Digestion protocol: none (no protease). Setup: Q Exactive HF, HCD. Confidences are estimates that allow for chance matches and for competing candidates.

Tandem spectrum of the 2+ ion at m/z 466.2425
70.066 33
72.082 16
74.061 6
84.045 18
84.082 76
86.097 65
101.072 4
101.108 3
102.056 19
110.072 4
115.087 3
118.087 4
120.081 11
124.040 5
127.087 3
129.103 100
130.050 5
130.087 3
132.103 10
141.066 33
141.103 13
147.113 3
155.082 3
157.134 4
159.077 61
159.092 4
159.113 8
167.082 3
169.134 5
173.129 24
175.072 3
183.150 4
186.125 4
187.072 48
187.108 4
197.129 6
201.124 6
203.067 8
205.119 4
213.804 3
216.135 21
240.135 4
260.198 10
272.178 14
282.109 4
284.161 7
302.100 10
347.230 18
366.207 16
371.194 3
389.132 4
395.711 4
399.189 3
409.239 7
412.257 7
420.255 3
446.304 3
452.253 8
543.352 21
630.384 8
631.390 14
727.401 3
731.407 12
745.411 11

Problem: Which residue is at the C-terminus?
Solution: That is leucine or isoleucine (L/I).

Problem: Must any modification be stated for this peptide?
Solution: No modifications to list.

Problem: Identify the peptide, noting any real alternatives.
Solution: GEDSPVSKL
Estimated probability: 99%
Lower-ranked matches: -

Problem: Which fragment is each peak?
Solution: {"84.082": "imm K-NH3", "86.097": "imm L/I", "159.077": "a2", "187.072": "b2", "70.066": "imm P", "543.352": "y5", "102.056": "imm E", "347.230": "y3", "84.045": "imm E-H2O", "72.082": "imm V", "272.178": "y5^2+", "745.411": "y7", "132.103": "y1", "260.198": "y2", "302.100": "b3", "630.384": "y6", "284.161": "internal SPV", "412.257": "internal PVSK", "389.132": "b4", "727.401": "y7-H2O", "101.108": "imm K", "399.189": "internal DSPV", "371.194": "internal SPVS", "446.304": "y4"}

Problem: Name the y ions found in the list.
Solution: y1, y2, y3, y4, y5, y6 and y7.

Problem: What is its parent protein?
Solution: Aminopeptidase RNPEPL1 (RNPEPL1, Q9HAU8), residues 415 to 423.